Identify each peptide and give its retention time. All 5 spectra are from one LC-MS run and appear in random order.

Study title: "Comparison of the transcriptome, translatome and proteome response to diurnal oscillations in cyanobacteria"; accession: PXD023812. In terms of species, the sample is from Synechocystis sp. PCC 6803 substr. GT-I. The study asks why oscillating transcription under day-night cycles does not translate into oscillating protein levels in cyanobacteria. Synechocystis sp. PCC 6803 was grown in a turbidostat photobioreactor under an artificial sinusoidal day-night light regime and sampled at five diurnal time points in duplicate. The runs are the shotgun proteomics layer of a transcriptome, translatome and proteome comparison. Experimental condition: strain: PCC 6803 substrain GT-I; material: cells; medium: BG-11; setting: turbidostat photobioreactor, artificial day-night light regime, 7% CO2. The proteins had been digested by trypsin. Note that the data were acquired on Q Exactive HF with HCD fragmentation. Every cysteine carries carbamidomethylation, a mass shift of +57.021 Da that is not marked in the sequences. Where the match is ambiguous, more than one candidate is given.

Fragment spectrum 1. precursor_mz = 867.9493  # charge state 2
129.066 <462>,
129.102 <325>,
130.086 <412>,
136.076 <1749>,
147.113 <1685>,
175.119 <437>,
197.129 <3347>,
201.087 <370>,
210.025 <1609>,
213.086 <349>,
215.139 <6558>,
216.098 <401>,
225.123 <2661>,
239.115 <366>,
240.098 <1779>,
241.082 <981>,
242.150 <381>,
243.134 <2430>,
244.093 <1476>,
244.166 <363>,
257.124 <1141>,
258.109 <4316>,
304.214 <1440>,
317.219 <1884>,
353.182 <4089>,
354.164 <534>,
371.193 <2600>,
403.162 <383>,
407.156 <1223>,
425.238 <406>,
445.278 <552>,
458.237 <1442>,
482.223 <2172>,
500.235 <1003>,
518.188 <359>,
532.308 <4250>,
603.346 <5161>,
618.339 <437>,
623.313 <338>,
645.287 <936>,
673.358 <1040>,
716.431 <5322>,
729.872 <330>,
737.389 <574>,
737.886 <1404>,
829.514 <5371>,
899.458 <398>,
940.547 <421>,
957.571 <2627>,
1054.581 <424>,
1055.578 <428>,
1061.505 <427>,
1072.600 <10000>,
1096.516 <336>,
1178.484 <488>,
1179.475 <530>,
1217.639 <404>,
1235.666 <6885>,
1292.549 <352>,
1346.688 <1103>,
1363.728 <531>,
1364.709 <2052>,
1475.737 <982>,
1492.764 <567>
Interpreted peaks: y1 +K (147.11) | y3 +GL (317.22) | y4 +Q (445.28) | y5 +S (532.31) | y6 +A (603.35) | y7 +L (716.43) | y8 +I (829.51) | y9 +Q (957.57) | y10 +N(deam) (1072.60) | y11 +Y (1235.67) | y11^2 (618.34) | y12 +Q(deam) (1364.71) | y13 +Q (1492.76) | b2 +EI (243.13) | b3 +Q (371.19) | b4 +Q(deam) (500.24) | y1-H2O (129.10) | y1-NH3 (130.09) | y9-NH3 (940.55) | y10-H2O (1054.58) | y10-NH3 (1055.58) | y12-H2O (1346.69) | y13-NH3 (1475.74) | y13-H2O^2 (737.89) | b2-H2O (225.12) | b3-H2O (353.18) | b3-NH3 (354.16) | b4-H2O (482.22) | b5-H2O (645.29) | a2 (215.14) | int(SQ) (216.10) | int(IQ) (242.15) | int(N(deam)Q) (244.09) | int(QQ(deam)) (258.11) | int(YN(deam)Q) (407.16) | immonium Y (136.08)
Match: EIQQ(deam)YN(deam)QILASQGLK
Conf.: confident, 99%
RT (min): 42.9

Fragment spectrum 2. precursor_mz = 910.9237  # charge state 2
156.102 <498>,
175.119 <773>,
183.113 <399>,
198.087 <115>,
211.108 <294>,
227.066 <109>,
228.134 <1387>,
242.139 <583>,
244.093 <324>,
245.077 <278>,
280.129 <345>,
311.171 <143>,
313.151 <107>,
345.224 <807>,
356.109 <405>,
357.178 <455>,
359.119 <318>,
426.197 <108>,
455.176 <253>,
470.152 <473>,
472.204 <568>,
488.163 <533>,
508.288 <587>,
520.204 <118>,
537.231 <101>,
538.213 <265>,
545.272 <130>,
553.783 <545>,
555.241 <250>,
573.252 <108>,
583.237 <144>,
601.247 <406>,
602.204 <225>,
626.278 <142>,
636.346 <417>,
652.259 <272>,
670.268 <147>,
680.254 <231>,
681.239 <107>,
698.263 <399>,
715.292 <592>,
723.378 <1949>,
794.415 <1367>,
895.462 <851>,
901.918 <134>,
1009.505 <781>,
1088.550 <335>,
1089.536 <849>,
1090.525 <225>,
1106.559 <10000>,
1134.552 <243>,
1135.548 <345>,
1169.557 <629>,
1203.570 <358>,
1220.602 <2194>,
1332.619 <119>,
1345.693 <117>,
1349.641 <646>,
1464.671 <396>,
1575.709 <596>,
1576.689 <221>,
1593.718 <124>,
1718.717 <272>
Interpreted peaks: y1 +R (175.12) | y3 +GI (345.22) | y4 +Y (508.29) | y5 +Q (636.35) | y6 +S (723.38) | y7 +A (794.42) | y8 +T (895.46) | y9 +N (1009.51) | y10 +P (1106.56) | y10^2 (553.78) | y11 +N (1220.60) | y12 +E (1349.64) | y13 +D (1464.67) | y14 +T(fo) (1593.72) | b2 +LN (228.13) | b3 +T(fo) (357.18) | b4 +D (472.20) | b5 +E (601.25) | b6 +N (715.29) | y10-H2O (1088.55) | y10-NH3 (1089.54) | y10-NH3^2 (545.27) | y11-NH3 (1203.57) | y12-NH3 (1332.62) | y14-H2O (1575.71) | y14-NH3 (1576.69) | b2-NH3 (211.11) | b4-NH3 (455.18) | b5-H2O (583.24) | b6-NH3 (698.26) | a5 (573.25) | p-H2O^2 (901.92) | int(T(fo)D-H2O) (227.07) | int(NT(fo)) (244.09) | int(T(fo)D) (245.08) | int(PNT) (313.15) | int(NT(fo)D) (359.12) | int(NT(fo)DE) (488.16)
Match: LNT(fo)DENPNTASQYGIR
Conf.: probable, 90%
RT (min): 33.2

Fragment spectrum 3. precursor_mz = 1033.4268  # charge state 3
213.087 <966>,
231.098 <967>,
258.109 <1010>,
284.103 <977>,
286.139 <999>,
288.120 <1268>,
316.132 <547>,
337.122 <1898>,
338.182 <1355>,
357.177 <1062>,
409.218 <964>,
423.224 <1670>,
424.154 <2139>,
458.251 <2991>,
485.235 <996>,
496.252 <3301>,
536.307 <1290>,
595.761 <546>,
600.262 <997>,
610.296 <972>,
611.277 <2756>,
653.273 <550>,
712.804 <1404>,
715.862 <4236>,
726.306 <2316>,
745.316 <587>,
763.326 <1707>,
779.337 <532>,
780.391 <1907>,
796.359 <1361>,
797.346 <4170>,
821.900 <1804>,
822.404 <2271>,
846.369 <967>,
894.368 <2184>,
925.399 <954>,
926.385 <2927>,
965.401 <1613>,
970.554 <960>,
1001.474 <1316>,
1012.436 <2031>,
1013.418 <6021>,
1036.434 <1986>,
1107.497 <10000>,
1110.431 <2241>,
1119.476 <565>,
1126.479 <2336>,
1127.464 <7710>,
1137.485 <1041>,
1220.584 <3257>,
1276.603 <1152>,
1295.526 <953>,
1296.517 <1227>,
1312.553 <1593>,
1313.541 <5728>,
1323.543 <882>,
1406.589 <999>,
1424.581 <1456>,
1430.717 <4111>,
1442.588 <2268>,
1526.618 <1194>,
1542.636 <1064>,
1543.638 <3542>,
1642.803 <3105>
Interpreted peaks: y2 +YR (338.18) | y3 +A (409.22) | y4 +S (496.25) | y5 +N(deam) (611.28) | y6 +D (726.31) | y7 +A (797.35) | y8 +E (926.39) | y9 +S (1013.42) | y10 +N (1127.46) | y11 +W (1313.54) | y12 +E (1442.59) | y13 +T (1543.64) | b3 +VGE (286.14) | b4 +A (357.18) | b6 +GA (485.24) | b7 +D (600.26) | b8 +Y (763.33) | b9 +M (894.37) | b10 +A (965.40) | b11 +A (1036.43) | b12 +T (1137.49) | b14 +AD (1323.54) | y7-H2O (779.34) | y10-NH3 (1110.43) | y11-H2O (1295.53) | y11-NH3 (1296.52) | y13-NH3 (1526.62) | b8-H2O (745.32) | b12-H2O (1119.48) | b15-H2O (1406.59) | int(TE-H2O) (213.09) | int(TE) (231.10) | int(GEA) (258.11) | int(TAD) (288.12) | int(EW) (316.13)
Match: VGEAGADYMAATADTMTEWNSEADN(deam)SAYR
Conf.: confident, 98%
RT (min): 55.0

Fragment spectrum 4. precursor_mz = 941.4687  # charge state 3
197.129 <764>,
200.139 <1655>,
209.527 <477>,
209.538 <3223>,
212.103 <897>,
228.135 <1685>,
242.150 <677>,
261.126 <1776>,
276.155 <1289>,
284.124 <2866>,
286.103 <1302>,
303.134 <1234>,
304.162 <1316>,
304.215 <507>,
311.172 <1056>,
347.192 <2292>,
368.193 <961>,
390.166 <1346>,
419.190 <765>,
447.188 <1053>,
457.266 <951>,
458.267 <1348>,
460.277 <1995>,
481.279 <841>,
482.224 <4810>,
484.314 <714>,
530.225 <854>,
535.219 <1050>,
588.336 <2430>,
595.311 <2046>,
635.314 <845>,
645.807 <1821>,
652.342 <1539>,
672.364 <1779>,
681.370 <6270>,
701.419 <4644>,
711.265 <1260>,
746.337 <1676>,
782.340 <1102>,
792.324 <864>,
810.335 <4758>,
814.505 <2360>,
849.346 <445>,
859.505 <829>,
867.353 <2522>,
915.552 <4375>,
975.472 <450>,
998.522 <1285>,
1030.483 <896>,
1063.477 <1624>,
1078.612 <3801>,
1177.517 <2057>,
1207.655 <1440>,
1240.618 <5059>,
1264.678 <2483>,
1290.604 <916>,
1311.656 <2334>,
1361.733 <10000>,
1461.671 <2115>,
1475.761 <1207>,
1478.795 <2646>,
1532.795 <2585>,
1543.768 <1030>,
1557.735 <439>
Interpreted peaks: y2 +EK (276.16) | y3 +A (347.19) | y4 +L (460.28) | y5 +Q (588.34) | y6 +L (701.42) | y7 +I (814.51) | y8 +T (915.55) | y9 +Y (1078.61) | y10 +E (1207.66) | y11 +G (1264.68) | y12 +P (1361.73) | y12^2 (681.37) | y13 +N (1475.76) | y14 +G (1532.80) | b2 +LM(ox) (261.13) | b6 (711.27) | b7 +V (810.34) | b8 +G (867.35) | b10 +PV (1063.48) | b11 +N (1177.52) | b12 +L (1290.60) | b14 +GN (1461.67) | y12-H2O^2 (672.36) | y19-NH3^2 (998.52) | b2-CH4SO (197.13) | b7-CH4SO (746.34) | b7-H2O (792.32) | b8-H2O (849.35) | a7 (782.34) | int(NL-CO) (200.14) | int(NP) (212.10) | int(NL) (228.14) | int(LQ) (242.15) | int(PGE) (284.12) | int(PVN) (311.17) | int(GPVN) (368.19) | int(PGEY) (447.19) | int(PVNLG) (481.28)
Match: LM(ox)N(deam)GDYVGPVNLGNPGEYTILQLAEK
Conf.: probable, 90%
RT (min): 64.9

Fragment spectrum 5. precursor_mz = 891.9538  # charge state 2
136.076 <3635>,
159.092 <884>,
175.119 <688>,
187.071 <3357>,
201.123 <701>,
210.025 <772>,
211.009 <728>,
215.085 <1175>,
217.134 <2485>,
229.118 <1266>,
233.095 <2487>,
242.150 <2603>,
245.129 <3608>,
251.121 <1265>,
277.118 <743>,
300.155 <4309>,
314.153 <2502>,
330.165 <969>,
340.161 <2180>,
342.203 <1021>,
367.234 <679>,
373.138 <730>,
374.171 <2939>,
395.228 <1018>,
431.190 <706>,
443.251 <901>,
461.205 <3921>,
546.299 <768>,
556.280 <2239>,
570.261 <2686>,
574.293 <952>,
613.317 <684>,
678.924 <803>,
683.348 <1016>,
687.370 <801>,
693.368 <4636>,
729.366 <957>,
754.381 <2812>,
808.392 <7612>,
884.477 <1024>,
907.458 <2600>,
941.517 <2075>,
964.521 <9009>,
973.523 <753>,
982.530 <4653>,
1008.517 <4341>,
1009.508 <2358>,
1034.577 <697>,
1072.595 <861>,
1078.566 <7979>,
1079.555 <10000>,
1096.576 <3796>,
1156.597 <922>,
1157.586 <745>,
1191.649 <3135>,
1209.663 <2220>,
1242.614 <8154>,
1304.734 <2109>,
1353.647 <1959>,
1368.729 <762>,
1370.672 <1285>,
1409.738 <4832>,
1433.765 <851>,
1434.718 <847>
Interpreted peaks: y1 +R (175.12) | y6 (693.37) | y7 +N(deam) (808.39) | y8 +V (907.46) | y9 +T (1008.52) | y10 +A (1079.56) | y11 +Y (1242.61) | y12 +Q (1370.67) | b2 +EG (187.07) | b3 +I (300.16) | y12-NH3 (1353.65) | b4-H2O (395.23) | immonium Y (136.08)
Match: EGILQYATVN(deam)NLSFGR
Conf.: confident, 98%
RT (min): 56.4